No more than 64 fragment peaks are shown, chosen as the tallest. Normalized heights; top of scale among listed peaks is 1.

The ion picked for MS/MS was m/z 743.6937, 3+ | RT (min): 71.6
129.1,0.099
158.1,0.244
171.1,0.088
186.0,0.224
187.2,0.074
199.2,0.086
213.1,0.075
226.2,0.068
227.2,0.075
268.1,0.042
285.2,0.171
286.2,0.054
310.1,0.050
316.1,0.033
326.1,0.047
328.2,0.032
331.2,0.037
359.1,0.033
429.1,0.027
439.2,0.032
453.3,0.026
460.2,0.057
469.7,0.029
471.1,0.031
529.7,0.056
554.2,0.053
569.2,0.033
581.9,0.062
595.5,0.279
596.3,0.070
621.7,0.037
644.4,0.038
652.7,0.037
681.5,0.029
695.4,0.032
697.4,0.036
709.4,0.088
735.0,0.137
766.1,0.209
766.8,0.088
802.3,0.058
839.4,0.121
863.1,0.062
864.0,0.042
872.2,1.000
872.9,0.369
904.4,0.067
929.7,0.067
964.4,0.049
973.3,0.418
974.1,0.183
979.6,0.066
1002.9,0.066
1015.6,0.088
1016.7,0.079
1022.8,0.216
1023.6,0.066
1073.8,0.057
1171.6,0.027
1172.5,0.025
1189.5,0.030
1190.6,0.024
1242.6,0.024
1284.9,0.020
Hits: {"NAVSDPDILDGLDLSEDERR": "very strong"}
Modified residues: none | Molecular formula: C91H149N27O38 | Monoisotopic mass: 2228.0557 Da | Mass error: +1.6 ppm | Intensity explained: 51% | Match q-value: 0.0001 | Protein's organism: Xenopus laevis
Assigned peaks:
129.1,0.099 unassigned
158.1,0.244 a2 or y1-NH3
171.1,0.088 unassigned
186.0,0.224 b2
187.2,0.074 unassigned
199.2,0.086 unassigned
213.1,0.075 unassigned
226.2,0.068 unassigned
227.2,0.075 unassigned
268.1,0.042 b3-NH3
285.2,0.171 b3
286.2,0.054 unassigned
310.1,0.050 unassigned
316.1,0.033 unassigned
326.1,0.047 unassigned
328.2,0.032 unassigned
331.2,0.037 y2
359.1,0.033 unassigned
429.1,0.027 unassigned
439.2,0.032 unassigned
453.3,0.026 unassigned
460.2,0.057 y3
469.7,0.029 unassigned
471.1,0.031 unassigned
529.7,0.056 unassigned
554.2,0.053 unassigned
569.2,0.033 unassigned
581.9,0.062 unassigned
595.5,0.279 y10^2
596.3,0.070 unassigned
621.7,0.037 unassigned
644.4,0.038 unassigned
652.7,0.037 y11^2
681.5,0.029 unassigned
695.4,0.032 unassigned
697.4,0.036 unassigned
709.4,0.088 y12^2
735.0,0.137 unassigned
766.1,0.209 y13^2
766.8,0.088 unassigned
802.3,0.058 unassigned
839.4,0.121 unassigned
863.1,0.062 unassigned
864.0,0.042 unassigned
872.2,1.000 y15^2
872.9,0.369 unassigned
904.4,0.067 y7
929.7,0.067 y16^2
964.4,0.049 unassigned
973.3,0.418 y17^2
974.1,0.183 unassigned
979.6,0.066 unassigned
1002.9,0.066 unassigned
1015.6,0.088 unassigned
1016.7,0.079 unassigned
1022.8,0.216 y18^2
1023.6,0.066 unassigned
1073.8,0.057 unassigned
1171.6,0.027 unassigned
1172.5,0.025 unassigned
1189.5,0.030 y10
1190.6,0.024 y10 iso1
1242.6,0.024 unassigned
1284.9,0.020 unassigned

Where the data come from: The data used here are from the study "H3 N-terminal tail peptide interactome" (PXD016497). The sample comes from Xenopus laevis. Sample conditions: material: egg extract; extract: biotinylated H3.3 N-terminal tail peptide pull-down, streptavidin beads. The proteins underwent trypsin digestion. Instrument used: Orbitrap Fusion. Fragmentation used: HCD. Fragment tolerance: 0.5 m/z.